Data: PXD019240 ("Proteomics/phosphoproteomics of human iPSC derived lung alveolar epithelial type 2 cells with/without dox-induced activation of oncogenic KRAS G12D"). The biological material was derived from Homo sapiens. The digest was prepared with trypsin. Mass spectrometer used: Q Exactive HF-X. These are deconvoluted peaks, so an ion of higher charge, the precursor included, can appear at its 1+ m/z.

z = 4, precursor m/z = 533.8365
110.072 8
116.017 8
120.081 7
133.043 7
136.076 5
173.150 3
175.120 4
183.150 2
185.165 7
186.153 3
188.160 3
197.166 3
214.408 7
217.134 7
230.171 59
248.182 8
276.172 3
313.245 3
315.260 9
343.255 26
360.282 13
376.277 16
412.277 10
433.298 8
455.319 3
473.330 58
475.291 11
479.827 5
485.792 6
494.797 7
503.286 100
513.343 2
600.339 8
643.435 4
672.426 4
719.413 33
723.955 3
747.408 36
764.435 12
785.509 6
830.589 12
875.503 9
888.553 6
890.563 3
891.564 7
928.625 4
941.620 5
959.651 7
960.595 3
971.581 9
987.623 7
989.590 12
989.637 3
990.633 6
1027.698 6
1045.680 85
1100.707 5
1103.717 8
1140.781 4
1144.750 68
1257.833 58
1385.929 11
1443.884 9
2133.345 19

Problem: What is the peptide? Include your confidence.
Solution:
- LC(+57.02)PFK(+229.16)LVSQK(+229.16)PK(+229.16) | 99%

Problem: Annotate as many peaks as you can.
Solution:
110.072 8 ?
116.017 8 ?
120.081 7 imm(F)
133.043 7 imm(C(cam))
136.076 5 ?
173.150 3 ?
175.120 4 ?
183.150 2 ?
185.165 7 ?
186.153 3 ?
188.160 3 ?
197.166 3 ?
214.408 7 ?
217.134 7 ?
230.171 59 whole tag
248.182 8 ?
276.172 3 ?
313.245 3 ?
315.260 9 ?
343.255 26 ?
360.282 13 ?
376.277 16 y1
412.277 10 ?
433.298 8 ?
455.319 3 y2-H2O
473.330 58 y2
475.291 11 ?
479.827 5 y4++
485.792 6 b6-H2O++
494.797 7 b6++
503.286 100 ?
513.343 2 ?
600.339 8 ?
643.435 4 ?
672.426 4 int(VSQK(+229.16))
719.413 33 ?
723.955 3 ?
747.408 36 ?
764.435 12 ?
785.509 6 ?
830.589 12 y3
875.503 9 b5
888.553 6 ?
890.563 3 ?
891.564 7 ?
928.625 4 ?
941.620 5 y4-NH3
959.651 7 ?
960.595 3 ?
971.581 9 ?
987.623 7 ?
989.590 12 ?
989.637 3 ?
990.633 6 ?
1027.698 6 ?
1045.680 85 y5
1100.707 5 ?
1103.717 8 ?
1140.781 4 ?
1144.750 68 y6
1257.833 58 y7
1385.929 11 ?
1443.884 9 ?
2133.345 19 ?

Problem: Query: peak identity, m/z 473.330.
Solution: The signal at m/z 473.330 is annotated y2: the last 2 residues (PK), charge 1+.